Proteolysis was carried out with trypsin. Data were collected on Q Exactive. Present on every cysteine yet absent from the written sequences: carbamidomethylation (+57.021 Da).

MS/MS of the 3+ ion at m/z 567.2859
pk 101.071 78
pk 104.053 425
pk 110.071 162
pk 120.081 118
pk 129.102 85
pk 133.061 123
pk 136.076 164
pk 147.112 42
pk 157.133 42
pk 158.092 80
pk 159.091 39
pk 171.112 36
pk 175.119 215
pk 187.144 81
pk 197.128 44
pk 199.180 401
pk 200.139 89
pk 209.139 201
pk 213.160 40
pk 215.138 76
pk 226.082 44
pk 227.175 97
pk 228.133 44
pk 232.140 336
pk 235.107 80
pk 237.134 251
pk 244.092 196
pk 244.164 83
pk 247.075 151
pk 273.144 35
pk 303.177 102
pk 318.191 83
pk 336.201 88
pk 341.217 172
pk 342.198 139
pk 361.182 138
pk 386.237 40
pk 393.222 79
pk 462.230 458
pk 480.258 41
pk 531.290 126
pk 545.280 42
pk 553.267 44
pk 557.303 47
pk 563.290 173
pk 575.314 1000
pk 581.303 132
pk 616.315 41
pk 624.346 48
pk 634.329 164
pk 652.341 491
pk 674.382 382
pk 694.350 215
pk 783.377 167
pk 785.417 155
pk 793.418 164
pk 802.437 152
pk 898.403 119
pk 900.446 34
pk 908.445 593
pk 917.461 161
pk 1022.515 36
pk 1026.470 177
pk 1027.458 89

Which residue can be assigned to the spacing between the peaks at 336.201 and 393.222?
The two peaks differ by 57.021; this matches glycine (G), residue mass 57.021.

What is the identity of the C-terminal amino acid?
Arginine, written R.

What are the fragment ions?
101.07 imm(Q) | 104.05 imm(M) | 110.07 imm(H) | 158.09 y1-17 | 175.12 y1 | 187.14 int LT-28 | 197.13 int LT-18 | 200.14 int QV-28 | 209.14 a2 | 213.16 int VL | 215.14 int LT | 228.13 int QV | 232.14 y2 | 237.13 b2 | 244.09 int DQ | 247.08 int MD | 318.19 b3-18 | 336.20 b3 | 341.22 int QVL | 361.18 y3 | 393.22 b4 | 462.23 y4 | 480.26 b5 | 557.30 y5-18 | 563.29 b6-18 | 575.31 y5 | 581.30 b6 | 624.35 a7 | 634.33 b7-18 | 652.34 b7 | 674.38 y6 | 783.38 b8 | 785.42 y7-17 | 802.44 y7 | 898.40 b9 | 900.45 y8-17 | 917.46 y8 | 1026.47 b10

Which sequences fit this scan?
1) HVVGSTAMDQVLTEGR (prob. 0.99)

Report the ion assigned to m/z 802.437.
The m/z 802.437 peak is y7, meaning the last 7 residues (QVLTEGR), charge 1+.